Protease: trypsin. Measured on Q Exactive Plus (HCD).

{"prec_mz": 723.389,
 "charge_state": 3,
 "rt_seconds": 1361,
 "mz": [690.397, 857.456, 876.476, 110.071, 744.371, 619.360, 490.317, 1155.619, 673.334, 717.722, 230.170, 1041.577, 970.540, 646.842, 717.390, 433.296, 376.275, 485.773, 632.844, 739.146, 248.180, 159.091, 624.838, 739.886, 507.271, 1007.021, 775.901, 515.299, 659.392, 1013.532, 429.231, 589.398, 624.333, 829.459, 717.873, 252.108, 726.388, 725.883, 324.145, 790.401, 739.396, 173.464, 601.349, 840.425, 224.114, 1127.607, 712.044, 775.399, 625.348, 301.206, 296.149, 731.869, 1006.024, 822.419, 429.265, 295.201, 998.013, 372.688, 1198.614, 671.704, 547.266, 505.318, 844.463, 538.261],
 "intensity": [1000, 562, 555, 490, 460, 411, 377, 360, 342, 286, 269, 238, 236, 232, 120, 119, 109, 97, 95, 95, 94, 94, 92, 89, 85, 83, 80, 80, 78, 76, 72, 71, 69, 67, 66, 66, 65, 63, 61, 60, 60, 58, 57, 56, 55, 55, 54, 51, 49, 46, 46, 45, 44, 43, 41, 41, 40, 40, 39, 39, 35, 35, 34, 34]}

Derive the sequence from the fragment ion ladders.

The precursor at m/z 723.389 with charge 3+ has a neutral mass of 2167.145 Da.

We read the y series from the C-terminus, starting from water plus a proton (19.018):
y1 376.275: +357.257 = K(+229.16)
y2 433.296: +57.021 = G
y3 490.317: +57.021 = G
y4 619.360: +129.043 = E
y5 690.397: +71.037 = A
y6 876.476: +186.079 = W
y7 1013.532: +137.056 = H
y9 1198.614: +185.082 = perhaps A + N, or G + Q (order unknown)
Gap from the last y ion to MH+: 969.54 = a gap that this step does not resolve

Starting from a proton (1.007), the b series reads from the N-terminus:
b1 301.206: +300.199 = A with the terminal +229.16
b(n) 429.265: +128.059 = perhaps Q, or A + G (order unknown)
b(n) 673.334: +244.069 = perhaps D + E, or M(+15.99) + P (order unknown)
b(n) 744.371: +71.037 = A
b(n) 857.456: +113.085 = L/I
b(n) 970.540: +113.084 = L/I
b(n) 1041.577: +71.037 = A
b(n) 1155.619: +114.042 = N

So far the sequence reads [TMT6plex]-A[gap 128.059][gap 244.069]ALLANHWAEGGK[TMT6plex], with masses in place of the unread parts. Any L could be I.

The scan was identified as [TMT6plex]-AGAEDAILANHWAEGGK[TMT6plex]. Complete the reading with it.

GA weighs 128.059, for the gap of 128.059.
ED weighs 244.070, for the gap of 244.069.
Its calculated mass is 2167.143 Da, and the precursor gives 2167.145.

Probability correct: 99%
Ions assigned: [(110.071, "immonium H"), (159.091, "immonium W"), (224.114, "internal NH-CO"), (230.170, "whole tag"), (252.108, "internal NH"), (296.149, "internal HW-CO"), (301.206, "b1"), (324.145, "internal HW"), (376.275, "y1"), (429.265, "b3"), (433.296, "y2"), (490.317, "y3"), (507.271, "y7²⁺"), (601.349, "y4-H2O"), (619.360, "y4"), (646.842, "b11²⁺"), (673.334, "b5"), (690.397, "y5"), (717.390, "prec-H2O³⁺"), (717.722, "prec-H2O³⁺ iso1"), (739.886, "b12²⁺"), (744.371, "b6"), (775.399, "b13²⁺"), (775.901, "b13²⁺ iso1"), (829.459, "a7"), (857.456, "b7"), (876.476, "y6"), (970.540, "b8"), (1013.532, "y7"), (1041.577, "b9"), (1155.619, "b10"), (1198.614, "y9")]